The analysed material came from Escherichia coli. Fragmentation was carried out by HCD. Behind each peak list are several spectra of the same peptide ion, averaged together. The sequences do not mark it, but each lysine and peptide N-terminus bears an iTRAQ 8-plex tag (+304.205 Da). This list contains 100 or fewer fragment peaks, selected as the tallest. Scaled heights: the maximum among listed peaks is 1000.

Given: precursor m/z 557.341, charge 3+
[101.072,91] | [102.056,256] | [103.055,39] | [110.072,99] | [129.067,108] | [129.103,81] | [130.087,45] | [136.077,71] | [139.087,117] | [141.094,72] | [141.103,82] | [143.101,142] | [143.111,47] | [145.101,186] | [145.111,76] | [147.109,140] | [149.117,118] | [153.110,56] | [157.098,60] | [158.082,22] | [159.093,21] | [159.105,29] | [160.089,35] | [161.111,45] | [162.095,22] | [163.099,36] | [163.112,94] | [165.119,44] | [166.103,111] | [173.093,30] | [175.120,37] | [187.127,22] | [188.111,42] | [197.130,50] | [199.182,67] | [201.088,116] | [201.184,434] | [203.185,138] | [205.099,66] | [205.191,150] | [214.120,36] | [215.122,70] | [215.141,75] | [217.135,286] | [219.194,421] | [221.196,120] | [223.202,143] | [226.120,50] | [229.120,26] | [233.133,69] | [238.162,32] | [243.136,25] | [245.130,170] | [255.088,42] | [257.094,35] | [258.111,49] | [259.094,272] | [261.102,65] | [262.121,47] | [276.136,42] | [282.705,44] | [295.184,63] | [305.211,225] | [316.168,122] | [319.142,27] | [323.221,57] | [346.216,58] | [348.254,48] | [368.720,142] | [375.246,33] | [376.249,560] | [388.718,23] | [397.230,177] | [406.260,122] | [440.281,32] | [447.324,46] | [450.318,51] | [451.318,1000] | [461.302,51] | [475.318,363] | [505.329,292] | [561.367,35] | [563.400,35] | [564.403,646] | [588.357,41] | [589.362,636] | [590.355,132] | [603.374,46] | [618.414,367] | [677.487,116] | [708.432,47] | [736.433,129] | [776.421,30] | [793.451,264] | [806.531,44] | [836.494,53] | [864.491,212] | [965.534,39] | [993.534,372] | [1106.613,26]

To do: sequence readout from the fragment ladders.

Neutral mass 1669.001 Da (precursor m/z 557.341, 3+).

The y ladder begins at 19.018 (water plus a proton) and is read from the C-terminus:
y1 451.318: +432.300 = K(+304.21)
y2 564.403: +113.085 = L/I
y3 677.487: +113.084 = L/I
y4 806.531: +129.044 = E
Going from the last y ion to the whole peptide (MH+): 863.48 = a gap of unknown composition

Stepping through the b ions from the N-terminus, beginning from a proton (1.007):
b1 376.249: +375.242 = A with the terminal +304.21
b2 475.318: +99.069 = V
b3 589.362: +114.044 = N
b4 736.433: +147.071 = F
b5 793.451: +57.018 = G
b6 864.491: +71.040 = A
b7 993.534: +129.043 = E
b8 1106.613: +113.079 = L/I
From the last b ion up to MH+ less water: 545.38 = a gap, perhaps K(+304.21) + L/I

The match is the peptide AVNFGAEILK. Its calculated mass is 1669.002 Da. These steps cannot tell L from I.

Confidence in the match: 99%
Peak annotations: 102.056 is immonium E | 258.111 is internal-GAE | 276.136 is internal-FGA | 282.705 is y2++ | 305.211 is tag ion | 319.142 is internal-NFG | 348.254 is a1 | 376.249 is b1 | 447.324 is a2 | 451.318 is y1 | 475.318 is b2 | 561.367 is a3 | 564.403 is y2 | 589.362 is b3 | 677.487 is y3 | 708.432 is a4 | 736.433 is b4 | 776.421 is b5-NH3 | 793.451 is b5 | 806.531 is y4 | 836.494 is a6 | 864.491 is b6 | 965.534 is a7 | 993.534 is b7 | 1106.613 is b8